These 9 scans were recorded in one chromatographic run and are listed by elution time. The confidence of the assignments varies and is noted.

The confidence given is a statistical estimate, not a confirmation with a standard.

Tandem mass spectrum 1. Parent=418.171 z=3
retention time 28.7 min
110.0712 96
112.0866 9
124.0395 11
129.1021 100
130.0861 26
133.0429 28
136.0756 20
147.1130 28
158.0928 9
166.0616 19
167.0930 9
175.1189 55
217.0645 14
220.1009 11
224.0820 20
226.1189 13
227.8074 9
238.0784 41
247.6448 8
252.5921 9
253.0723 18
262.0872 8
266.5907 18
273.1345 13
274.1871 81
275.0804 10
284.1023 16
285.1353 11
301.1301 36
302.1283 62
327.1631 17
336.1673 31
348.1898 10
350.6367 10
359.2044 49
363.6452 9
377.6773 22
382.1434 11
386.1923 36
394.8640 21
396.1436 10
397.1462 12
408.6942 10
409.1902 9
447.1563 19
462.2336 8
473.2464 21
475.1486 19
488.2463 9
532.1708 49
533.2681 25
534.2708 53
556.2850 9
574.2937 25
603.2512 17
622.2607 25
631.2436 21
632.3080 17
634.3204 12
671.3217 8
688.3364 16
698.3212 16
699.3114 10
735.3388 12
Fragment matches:
| m/z | ion |
|---|---|
| 110.0712 | imm H |
| 129.1021 | y1-H2O |
| 130.0861 | y1-NH3 |
| 133.0429 | imm C(cam) |
| 147.1130 | y1 |
| 238.0784 | b4(2+) |
| 253.0723 | a2 |
| 266.5907 | b5(2+) |
| 348.1898 | y3 |
| 396.1436 | b7(2+) |
| 447.1563 | a4 |
| 462.2336 | y4 |
| 475.1486 | b4 |
| 532.1708 | b5 |
| 603.2512 | a6 |
| 622.2607 | y5 |
| 631.2436 | b6 |
What it could be: {"C(pyrocam)HGHGVC(cam)NSNK": "70%"}

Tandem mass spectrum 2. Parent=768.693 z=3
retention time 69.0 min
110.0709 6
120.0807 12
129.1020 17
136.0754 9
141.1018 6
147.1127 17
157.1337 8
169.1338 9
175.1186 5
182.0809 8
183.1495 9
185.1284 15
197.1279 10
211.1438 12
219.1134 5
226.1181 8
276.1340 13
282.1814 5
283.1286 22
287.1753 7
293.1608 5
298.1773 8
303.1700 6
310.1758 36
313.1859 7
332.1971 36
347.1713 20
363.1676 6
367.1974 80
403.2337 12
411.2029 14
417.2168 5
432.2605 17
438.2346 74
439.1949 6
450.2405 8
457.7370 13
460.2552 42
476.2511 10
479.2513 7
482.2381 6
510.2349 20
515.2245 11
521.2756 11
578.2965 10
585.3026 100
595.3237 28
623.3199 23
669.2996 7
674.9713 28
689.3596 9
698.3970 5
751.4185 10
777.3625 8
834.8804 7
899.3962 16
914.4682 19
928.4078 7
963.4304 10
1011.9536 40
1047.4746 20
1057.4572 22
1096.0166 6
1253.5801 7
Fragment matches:
| m/z | ion |
|---|---|
| 175.1186 | y1 |
| 183.1495 | a2 |
| 211.1438 | b2 |
| 282.1814 | b3 |
| 457.7370 | y8(2+) |
| 674.9713 | y19(3+) |
| 689.3596 | y6 |
| 777.3625 | y15(2+) |
| 834.8804 | y16(2+) |
| 899.3962 | y17(2+) |
| 914.4682 | y8 |
| 963.4304 | y18(2+) |
| 1011.9536 | y19(2+) |
| 1047.4746 | y20(2+) |
What it could be: {"LPAPQEDTASEAGTPQGEVQTR, carrying a sodium ion in place of a proton (+21.982 Da) at an undetermined site": "40%"}

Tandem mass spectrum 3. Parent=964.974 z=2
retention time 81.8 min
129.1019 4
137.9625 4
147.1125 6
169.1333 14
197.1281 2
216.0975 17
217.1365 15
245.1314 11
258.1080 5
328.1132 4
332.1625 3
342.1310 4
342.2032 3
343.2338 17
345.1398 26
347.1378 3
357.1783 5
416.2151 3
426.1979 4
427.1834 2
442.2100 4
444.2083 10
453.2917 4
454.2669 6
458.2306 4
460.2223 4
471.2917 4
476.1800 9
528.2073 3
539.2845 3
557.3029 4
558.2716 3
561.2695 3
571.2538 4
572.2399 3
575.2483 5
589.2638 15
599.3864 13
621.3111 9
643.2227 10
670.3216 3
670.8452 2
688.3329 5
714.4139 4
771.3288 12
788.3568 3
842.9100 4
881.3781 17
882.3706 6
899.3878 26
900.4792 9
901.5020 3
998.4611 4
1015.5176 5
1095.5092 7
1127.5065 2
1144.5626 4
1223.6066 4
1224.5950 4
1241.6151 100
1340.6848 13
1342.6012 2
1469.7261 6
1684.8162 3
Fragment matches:
| m/z | ion |
|---|---|
| 129.1019 | y1-H2O |
| 147.1125 | y1 |
| 169.1333 | int VP-CO |
| 197.1281 | int VP |
| 216.0975 | int SQ |
| 217.1365 | a2 |
| 245.1314 | b2 |
| 258.1080 | int QE |
| 332.1625 | b3 |
| 342.1310 | int PED |
| 343.2338 | y3 |
| 345.1398 | int SQE |
| 347.1378 | int MSQ |
| 357.1783 | int QEV |
| 442.2100 | b4-H2O |
| 444.2083 | int SQEV |
| 454.2669 | y4-NH3 |
| 460.2223 | b4 |
| 471.2917 | y4 |
| 476.1800 | int MSQE |
| 528.2073 | int PEDW |
| 561.2695 | a5 |
| 571.2538 | b5-H2O |
| 572.2399 | b5-NH3 |
| 589.2638 | b5 |
| 599.3864 | y5 |
| 621.3111 | y10(2+) |
| 670.3216 | b6-H2O |
| 670.8452 | y11(2+) |
| 688.3329 | b6 |
| 714.4139 | y6 |
| 771.3288 | int PEDWDK |
| 842.9100 | y14(2+) |
| 1015.5176 | y8 |
| 1144.5626 | y9 |
| 1223.6066 | y10-H2O |
| 1224.5950 | y10-NH3 |
| 1241.6151 | y10 |
| 1340.6848 | y11 |
| 1469.7261 | y12 |
| 1684.8162 | y14 |
What it could be: {"LMSQEVPEDWDKQPVK": "99%"}
Modifications: none; Formula: C85H133N21O28S; Share of listed intensity explained: 75%; Cleavages seen: 12 of 15; From protein: Protein disulfide-isomerase (P4hb, P09103)

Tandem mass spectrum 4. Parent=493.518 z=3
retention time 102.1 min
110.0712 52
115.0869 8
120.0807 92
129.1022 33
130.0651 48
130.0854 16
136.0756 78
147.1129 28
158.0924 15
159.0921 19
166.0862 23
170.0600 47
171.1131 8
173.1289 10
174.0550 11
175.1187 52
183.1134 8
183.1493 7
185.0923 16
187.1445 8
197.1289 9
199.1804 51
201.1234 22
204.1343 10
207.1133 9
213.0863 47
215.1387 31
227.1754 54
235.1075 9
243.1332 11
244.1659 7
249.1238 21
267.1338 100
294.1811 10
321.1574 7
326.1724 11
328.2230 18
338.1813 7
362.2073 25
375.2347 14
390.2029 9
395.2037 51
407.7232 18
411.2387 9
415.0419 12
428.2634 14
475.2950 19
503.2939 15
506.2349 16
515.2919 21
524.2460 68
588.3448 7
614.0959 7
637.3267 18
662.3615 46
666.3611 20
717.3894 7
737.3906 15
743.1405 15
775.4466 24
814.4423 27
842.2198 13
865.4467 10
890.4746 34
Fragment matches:
| m/z | ion |
|---|---|
| 136.0756 | imm Y |
| 158.0924 | y1-NH3 |
| 159.0921 | imm W |
| 175.1187 | y1 |
| 321.1574 | y2-NH3 |
| 338.1813 | y2 |
| 395.2037 | y3 |
| 506.2349 | y4-H2O |
| 524.2460 | y4 |
| 614.0959 | b5 |
| 637.3267 | y5 |
| 743.1405 | b6 |
| 842.2198 | b7 |
| 865.4467 | y7 |
What it could be: {"DDGSWEVIEGYR, carrying an iron(III) ion in place of three protons (+52.911 Da) at an undetermined site": "90%"}
From protein: Glutamate dehydrogenase 1, mitochondrial (Glud1, P26443)

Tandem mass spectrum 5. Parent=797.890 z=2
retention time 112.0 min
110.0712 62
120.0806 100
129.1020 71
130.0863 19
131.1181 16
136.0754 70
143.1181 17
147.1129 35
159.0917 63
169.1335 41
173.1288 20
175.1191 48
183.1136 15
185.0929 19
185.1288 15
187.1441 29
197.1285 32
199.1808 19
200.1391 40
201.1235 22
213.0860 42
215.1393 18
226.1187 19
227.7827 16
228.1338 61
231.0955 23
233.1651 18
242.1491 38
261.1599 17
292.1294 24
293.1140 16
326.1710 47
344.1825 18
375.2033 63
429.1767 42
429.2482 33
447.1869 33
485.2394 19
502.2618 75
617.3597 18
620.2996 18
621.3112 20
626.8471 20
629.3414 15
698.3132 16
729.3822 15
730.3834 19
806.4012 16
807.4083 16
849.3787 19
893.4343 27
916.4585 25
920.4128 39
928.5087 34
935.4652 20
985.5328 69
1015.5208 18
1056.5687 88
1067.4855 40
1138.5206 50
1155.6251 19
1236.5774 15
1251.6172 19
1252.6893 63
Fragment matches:
| m/z | ion |
|---|---|
| 120.0806 | imm F |
| 129.1020 | y1-H2O |
| 130.0863 | y1-NH3 |
| 147.1129 | y1 |
| 159.0917 | imm W |
| 213.0860 | b2-H2O |
| 231.0955 | b2 |
| 326.1710 | b3-H2O |
| 344.1825 | b3 |
| 485.2394 | y5-NH3 |
| 502.2618 | y5 |
| 849.3787 | y7 |
| 920.4128 | y8 |
| 1067.4855 | y9 |
| 1138.5206 | y10 |
| 1251.6172 | y11 |
What it could be: {"ETIIAFAW(diox)EPNGSK": "90%"}
Modifications: dioxidation on W8; Formula: C72H107N17O24; Share of listed intensity explained: 33%; Cleavages seen: 8 of 13; From protein: Eukaryotic translation initiation factor 3 subunit B (Eif3b, Q8JZQ9)

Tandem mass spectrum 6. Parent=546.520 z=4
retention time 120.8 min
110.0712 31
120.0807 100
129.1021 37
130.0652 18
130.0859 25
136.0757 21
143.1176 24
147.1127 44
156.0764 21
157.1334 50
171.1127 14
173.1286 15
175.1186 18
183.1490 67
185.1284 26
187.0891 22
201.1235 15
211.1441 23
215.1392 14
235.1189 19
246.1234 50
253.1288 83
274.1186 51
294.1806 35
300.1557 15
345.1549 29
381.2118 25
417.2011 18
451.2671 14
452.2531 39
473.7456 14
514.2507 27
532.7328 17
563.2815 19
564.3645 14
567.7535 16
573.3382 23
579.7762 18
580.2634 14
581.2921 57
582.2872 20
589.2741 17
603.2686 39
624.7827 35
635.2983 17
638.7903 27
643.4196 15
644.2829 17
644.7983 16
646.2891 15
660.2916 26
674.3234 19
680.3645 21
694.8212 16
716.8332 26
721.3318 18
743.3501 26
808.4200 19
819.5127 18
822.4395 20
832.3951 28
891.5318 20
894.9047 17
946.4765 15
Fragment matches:
| m/z | ion |
|---|---|
| 120.0807 | imm F |
| 129.1021 | y1-H2O |
| 130.0859 | y1-NH3 |
| 147.1127 | y1 |
| 157.1334 | a2 |
| 185.1284 | b2 |
| 294.1806 | y2 |
| 300.1557 | int AVE |
| 381.2118 | y3 |
| 452.2531 | y4 |
| 514.2507 | int PITSD |
| 563.2815 | y5-H2O |
| 581.2921 | y5 |
| 635.2983 | y13-H2O(2+) |
| 680.3645 | y6 |
| 694.8212 | y14(2+) |
| 743.3501 | y15(2+) |
| 808.4200 | y8 |
| 894.9047 | y18(2+) |
What it could be: {"LAPITSDPTEAAAVGAVEASFK + a potassium ion in place of a proton (+37.956 Da) (site open)": "90%"}
From protein: Pyruvate kinase PKM (Pkm, P52480)

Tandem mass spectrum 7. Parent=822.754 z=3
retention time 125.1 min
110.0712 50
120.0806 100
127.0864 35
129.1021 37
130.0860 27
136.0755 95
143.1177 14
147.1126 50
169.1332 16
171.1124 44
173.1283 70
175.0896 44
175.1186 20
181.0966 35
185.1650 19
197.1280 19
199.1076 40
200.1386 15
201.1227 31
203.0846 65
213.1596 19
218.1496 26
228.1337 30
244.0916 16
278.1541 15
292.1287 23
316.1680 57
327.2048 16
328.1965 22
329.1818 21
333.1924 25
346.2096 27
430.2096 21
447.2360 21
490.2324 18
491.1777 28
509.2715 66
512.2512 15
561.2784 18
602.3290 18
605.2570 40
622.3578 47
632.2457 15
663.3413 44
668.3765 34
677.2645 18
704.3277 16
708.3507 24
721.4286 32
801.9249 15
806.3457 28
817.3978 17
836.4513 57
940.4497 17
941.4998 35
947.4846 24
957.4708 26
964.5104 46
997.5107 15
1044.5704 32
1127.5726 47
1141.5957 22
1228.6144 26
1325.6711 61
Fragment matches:
| m/z | ion |
|---|---|
| 129.1021 | y1-H2O |
| 130.0860 | y1-NH3 |
| 136.0755 | imm Y |
| 143.1177 | int GL-CO |
| 147.1126 | y1 |
| 171.1124 | int GL |
| 175.0896 | a2 |
| 181.0966 | int PT-H2O |
| 185.1650 | int LV-CO |
| 199.1076 | int PT |
| 200.1386 | y2-H2O |
| 201.1227 | y2-NH3 |
| 203.0846 | b2 |
| 213.1596 | int LV |
| 218.1496 | y2 |
| 228.1337 | int NL |
| 244.0916 | int QD |
| 292.1287 | int YQ |
| 316.1680 | b3 |
| 327.2048 | int LVN |
| 328.1965 | y3-H2O |
| 329.1818 | y3-NH3 |
| 346.2096 | y3 |
| 490.2324 | int PTYQ |
| 509.2715 | y4 |
| 512.2512 | b5-NH3 |
| 605.2570 | int PTYQD |
| 622.3578 | y5 |
| 663.3413 | y11(2+) |
| 704.3277 | int PTYQDV |
| 721.4286 | y6 |
| 836.4513 | y7 |
| 940.4497 | b9-NH3 |
| 947.4846 | y8-NH3 |
| 957.4708 | b9 |
| 964.5104 | y8 |
| 1127.5726 | y9 |
| 1141.5957 | b11 |
| 1228.6144 | y10 |
| 1325.6711 | y11 |
What it could be: {"AMLVNLEEGLAPTYQDVLYQAK": "99%"}
Modifications: none; Formula: C111H176N26O35S; Share of listed intensity explained: 67%; Cleavages seen: 14 of 21

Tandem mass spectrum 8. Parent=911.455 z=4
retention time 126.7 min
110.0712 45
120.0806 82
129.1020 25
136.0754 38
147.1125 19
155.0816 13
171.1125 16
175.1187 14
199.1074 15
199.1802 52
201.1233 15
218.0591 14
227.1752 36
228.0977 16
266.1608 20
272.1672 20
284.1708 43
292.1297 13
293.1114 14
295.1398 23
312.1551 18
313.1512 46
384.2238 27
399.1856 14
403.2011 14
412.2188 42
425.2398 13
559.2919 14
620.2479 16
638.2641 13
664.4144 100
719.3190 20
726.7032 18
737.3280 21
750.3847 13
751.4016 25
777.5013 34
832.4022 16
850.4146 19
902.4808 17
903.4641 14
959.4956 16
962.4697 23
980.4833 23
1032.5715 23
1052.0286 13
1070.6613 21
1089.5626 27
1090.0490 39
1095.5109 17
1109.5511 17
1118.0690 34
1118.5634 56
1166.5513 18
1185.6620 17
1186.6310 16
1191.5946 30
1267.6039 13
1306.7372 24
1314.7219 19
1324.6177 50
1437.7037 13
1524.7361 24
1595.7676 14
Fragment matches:
| m/z | ion |
|---|---|
| 110.0712 | imm H |
| 120.0806 | imm F |
| 129.1020 | y1-H2O |
| 136.0754 | imm Y |
| 147.1125 | y1 |
| 155.0816 | int GP |
| 171.1125 | int AV |
| 199.1074 | int PT |
| 199.1802 | int LI-CO |
| 218.0591 | b2 |
| 227.1752 | int LI |
| 266.1608 | y2-H2O |
| 284.1708 | y2 |
| 295.1398 | int PTN-H2O |
| 313.1512 | int PTN |
| 412.2188 | int PTNV |
| 559.2919 | int PTNVF |
| 620.2479 | b6-H2O |
| 638.2641 | b6 |
| 664.4144 | y6 |
| 719.3190 | b7-H2O |
| 726.7032 | y19(3+) |
| 737.3280 | b7 |
| 777.5013 | y7 |
| 832.4022 | b8-H2O |
| 850.4146 | b8 |
| 959.4956 | y17(2+) |
| 1070.6613 | y10 |
| 1089.5626 | y19(2+) |
| 1109.5511 | y20-NH3(2+) |
| 1118.0690 | y20(2+) |
| 1118.5634 | y20(2+) M+1 |
| 1185.6620 | y11 |
| 1191.5946 | y21(2+) |
| 1314.7219 | y12 |
What it could be: {"GC(cam)TFTAVIPTNVFGPYDNFNIEDGHVLPGLIHK": "90%"}
Modifications: carbamidomethylation on C2; Formula: C167H248N42O48S; Share of listed intensity explained: 65%; Cleavages seen: 15 of 32; From protein: GDP-L-fucose synthase (Gfus, P23591)

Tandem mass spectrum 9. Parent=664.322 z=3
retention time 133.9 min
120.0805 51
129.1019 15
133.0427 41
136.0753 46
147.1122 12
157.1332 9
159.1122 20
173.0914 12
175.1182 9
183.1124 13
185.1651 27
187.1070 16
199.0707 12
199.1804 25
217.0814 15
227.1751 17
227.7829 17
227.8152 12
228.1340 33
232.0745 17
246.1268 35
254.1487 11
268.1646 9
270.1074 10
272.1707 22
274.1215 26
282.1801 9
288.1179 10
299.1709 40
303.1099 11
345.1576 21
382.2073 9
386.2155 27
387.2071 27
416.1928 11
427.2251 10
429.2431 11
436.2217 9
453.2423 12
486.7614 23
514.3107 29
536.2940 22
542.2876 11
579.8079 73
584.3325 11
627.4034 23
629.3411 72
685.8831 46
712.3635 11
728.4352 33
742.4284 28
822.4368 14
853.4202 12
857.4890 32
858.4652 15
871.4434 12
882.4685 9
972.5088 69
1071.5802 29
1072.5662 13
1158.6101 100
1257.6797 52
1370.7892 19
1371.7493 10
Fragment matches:
| m/z | ion |
|---|---|
| 175.1182 | y1 |
| 486.7614 | y9(2+) |
| 536.2940 | y10(2+) |
| 579.8079 | y11(2+) |
| 858.4652 | y8 |
| 972.5088 | y9 |
| 1071.5802 | y10 |
| 1158.6101 | y11 |
What it could be: {"Q(deam)MGVTEWSVNGSPIDTLR": "40%", "QMGVTEWSVNGSPIDTLR at M+1": "5%"}
A deamidated peptide is hard to tell from a heavier isotope of the unmodified one.

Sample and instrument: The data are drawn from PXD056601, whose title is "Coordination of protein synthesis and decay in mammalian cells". The sample under study is from Mus musculus. Cleavage enzyme: trypsin. Acquisition: HCD on Orbitrap Exploris 480.